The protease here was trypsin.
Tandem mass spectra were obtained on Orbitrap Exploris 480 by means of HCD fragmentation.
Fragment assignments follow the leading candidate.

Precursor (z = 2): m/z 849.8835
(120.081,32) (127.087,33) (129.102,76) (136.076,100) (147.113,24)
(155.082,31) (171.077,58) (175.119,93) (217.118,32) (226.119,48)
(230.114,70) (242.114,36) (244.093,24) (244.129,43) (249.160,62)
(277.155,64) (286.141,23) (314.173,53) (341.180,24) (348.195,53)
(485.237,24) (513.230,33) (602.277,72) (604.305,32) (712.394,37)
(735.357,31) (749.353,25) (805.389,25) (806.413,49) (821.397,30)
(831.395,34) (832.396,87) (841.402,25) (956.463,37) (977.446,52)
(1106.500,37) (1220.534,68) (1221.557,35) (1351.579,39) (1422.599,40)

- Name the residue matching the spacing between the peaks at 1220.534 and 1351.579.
  The distance between the peaks is 131.045, which fits the residue mass of methionine (M), 131.040.

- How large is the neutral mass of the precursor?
  1697.752 Da, which is the difference m/z − 1.00728 multiplied by 2.

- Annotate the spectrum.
  * 175.12 = y1+
* 604.31 = y5+
* 735.36 = y6+
* 977.45 = y8+
* 1106.50 = y9+
* 1220.53 = y10+
* 1351.58 = y11+
* 1422.60 = y12+
* 277.16 = b2+
* 348.20 = b3+
* 249.16 = a2+
* 136.08 = immonium Y

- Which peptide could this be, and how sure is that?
  LYAMNEQNMNSVER (0.99)

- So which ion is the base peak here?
  The ion at m/z 136.076 is immonium Y, corresponding to the immonium ion of tyrosine.

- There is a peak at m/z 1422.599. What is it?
  m/z 1422.599: y12+, the last 12 residues (AMNEQNMNSVER), charge 1+.

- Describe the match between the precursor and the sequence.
  With a calculated m/z of 849.8823, the error comes to +1.4 ppm.